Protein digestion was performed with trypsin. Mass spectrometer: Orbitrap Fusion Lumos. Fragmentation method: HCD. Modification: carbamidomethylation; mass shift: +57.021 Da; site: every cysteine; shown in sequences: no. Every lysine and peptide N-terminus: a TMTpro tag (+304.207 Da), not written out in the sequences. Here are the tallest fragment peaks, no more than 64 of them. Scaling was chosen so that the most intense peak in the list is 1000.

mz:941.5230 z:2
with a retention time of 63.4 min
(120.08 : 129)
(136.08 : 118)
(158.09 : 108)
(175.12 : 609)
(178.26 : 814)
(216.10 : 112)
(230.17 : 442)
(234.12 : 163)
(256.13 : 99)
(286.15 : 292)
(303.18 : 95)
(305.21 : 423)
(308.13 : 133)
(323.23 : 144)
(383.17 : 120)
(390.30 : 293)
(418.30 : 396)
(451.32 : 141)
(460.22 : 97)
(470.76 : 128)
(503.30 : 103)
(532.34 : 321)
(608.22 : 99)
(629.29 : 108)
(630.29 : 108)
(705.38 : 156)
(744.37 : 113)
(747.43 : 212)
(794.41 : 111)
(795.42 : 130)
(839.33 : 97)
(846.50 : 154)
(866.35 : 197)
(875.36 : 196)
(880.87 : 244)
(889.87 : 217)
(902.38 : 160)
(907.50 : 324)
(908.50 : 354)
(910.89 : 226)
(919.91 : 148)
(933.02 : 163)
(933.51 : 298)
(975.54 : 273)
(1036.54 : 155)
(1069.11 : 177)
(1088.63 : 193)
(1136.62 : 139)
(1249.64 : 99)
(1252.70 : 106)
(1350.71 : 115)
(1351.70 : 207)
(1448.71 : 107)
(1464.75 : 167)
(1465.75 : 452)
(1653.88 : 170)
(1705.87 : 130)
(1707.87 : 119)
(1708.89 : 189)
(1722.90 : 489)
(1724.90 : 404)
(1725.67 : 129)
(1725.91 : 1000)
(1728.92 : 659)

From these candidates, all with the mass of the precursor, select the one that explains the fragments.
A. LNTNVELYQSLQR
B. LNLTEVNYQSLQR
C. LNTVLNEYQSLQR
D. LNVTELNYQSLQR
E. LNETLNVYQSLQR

Choose A, LNTNVELYQSLQR.

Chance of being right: 99%
Assigned peaks:
m/z 136.08: Imm-Y
m/z 158.09: y1-NH3
m/z 175.12: y1
m/z 286.15: y2-NH3
m/z 303.18: y2
m/z 305.21: intact tag
m/z 390.30: a1
m/z 418.30: b1
m/z 503.30: y4
m/z 532.34: b2
m/z 747.43: b4
m/z 794.41: y6
m/z 846.50: b5
m/z 907.50: y7
m/z 908.50: y7 isotope
m/z 933.02: parent-NH3^2+
m/z 933.51: parent-NH3^2+ isotope
m/z 975.54: b6
m/z 1036.54: y8
m/z 1088.63: b7
m/z 1249.64: y10
m/z 1350.71: y11
m/z 1464.75: y12